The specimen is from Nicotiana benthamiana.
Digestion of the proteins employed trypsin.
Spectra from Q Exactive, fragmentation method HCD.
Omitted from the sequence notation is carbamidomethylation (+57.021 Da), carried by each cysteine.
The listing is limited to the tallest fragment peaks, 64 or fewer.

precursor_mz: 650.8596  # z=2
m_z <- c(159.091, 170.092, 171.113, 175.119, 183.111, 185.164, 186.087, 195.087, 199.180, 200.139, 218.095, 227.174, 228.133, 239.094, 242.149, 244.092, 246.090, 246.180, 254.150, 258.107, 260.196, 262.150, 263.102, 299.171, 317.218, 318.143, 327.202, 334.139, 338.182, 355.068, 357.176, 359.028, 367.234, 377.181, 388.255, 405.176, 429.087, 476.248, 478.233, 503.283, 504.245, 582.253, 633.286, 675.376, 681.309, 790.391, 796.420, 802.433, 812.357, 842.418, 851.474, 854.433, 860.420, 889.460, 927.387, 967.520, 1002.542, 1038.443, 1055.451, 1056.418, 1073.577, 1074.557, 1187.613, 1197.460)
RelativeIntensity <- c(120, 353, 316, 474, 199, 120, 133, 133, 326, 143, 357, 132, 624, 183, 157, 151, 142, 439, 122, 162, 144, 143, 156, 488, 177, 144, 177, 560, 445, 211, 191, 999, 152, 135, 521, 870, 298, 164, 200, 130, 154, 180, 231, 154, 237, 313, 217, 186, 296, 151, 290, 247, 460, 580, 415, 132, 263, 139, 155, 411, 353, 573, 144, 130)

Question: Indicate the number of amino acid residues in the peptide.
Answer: The peptide has 12 residues.

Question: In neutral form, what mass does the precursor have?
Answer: Computed: 1299.705 Da. Method: (m/z − 1.00728) × 2.

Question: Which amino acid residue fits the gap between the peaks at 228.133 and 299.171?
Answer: The separation is 71.038, consistent with alanine (A) at residue mass 71.037.

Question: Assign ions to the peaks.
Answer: y2 +LK (260.196) | y4 +EN (503.283) | y7 +AEV (802.433) | y8 +S (889.460) | y9 +L (1002.542) | y10 +A (1073.577) | y11 +N (1187.613) | b2 +IN (228.133) | b3 +A (299.171) | a2 (200.139)

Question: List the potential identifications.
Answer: INALSAEVENLK (99%)

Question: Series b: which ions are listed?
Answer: b2 and b3.

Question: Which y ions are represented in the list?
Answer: y2, y4, y7, y8, y9, y10 and y11.

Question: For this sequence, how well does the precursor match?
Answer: Computed m/z 650.8590, giving +0.9 ppm error.